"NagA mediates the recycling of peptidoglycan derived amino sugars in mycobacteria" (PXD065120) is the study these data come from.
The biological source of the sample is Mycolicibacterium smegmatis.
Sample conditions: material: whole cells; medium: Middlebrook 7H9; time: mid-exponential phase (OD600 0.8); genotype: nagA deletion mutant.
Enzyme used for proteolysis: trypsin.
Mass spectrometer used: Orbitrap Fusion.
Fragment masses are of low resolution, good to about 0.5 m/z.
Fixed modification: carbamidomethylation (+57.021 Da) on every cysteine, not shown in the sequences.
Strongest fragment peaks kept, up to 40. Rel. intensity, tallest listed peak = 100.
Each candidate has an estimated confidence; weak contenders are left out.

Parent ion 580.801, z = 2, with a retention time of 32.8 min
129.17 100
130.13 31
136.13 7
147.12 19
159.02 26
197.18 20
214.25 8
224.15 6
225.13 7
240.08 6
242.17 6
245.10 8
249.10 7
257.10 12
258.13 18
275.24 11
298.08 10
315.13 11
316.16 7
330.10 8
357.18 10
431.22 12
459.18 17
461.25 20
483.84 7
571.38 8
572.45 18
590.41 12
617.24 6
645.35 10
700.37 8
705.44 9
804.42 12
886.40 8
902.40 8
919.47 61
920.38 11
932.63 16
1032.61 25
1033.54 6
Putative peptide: KIDVDEWQK (prob. 99%)
Modified residues: none; Elemental formula: C52H81N13O17; Share of listed intensity explained: 67%; Bonds covered: 8 of 8; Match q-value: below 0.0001; Source protein: Branched-chain-amino-acid aminotransferase (ilvE, A0R066); Position in protein: 291-299; Taxon: Mycolicibacterium smegmatis; Residues whose order the peaks leave open: none
Fragment annotation:
129.17 100 y1-18
130.13 31 n/a
136.13 7 n/a
147.12 19 y1
159.02 26 imm W
197.18 20 n/a
214.25 8 a2
224.15 6 b2-18
225.13 7 b2-17
240.08 6 n/a
242.17 6 b2
245.10 8 n/a
249.10 7 n/a
257.10 12 y2-18
258.13 18 y2-17
275.24 11 y2
298.08 10 n/a
315.13 11 n/a
316.16 7 n/a
330.10 8 n/a
357.18 10 b3
431.22 12 n/a
459.18 17 n/a
461.25 20 y3
483.84 7 n/a
571.38 8 b5
572.45 18 n/a
590.41 12 y4
617.24 6 n/a
645.35 10 n/a
700.37 8 b6
705.44 9 y5
804.42 12 y6
886.40 8 b7
902.40 8 y7-17
919.47 61 y7
920.38 11 y7 13C
932.63 16 n/a
1032.61 25 y8
1033.54 6 y8 13C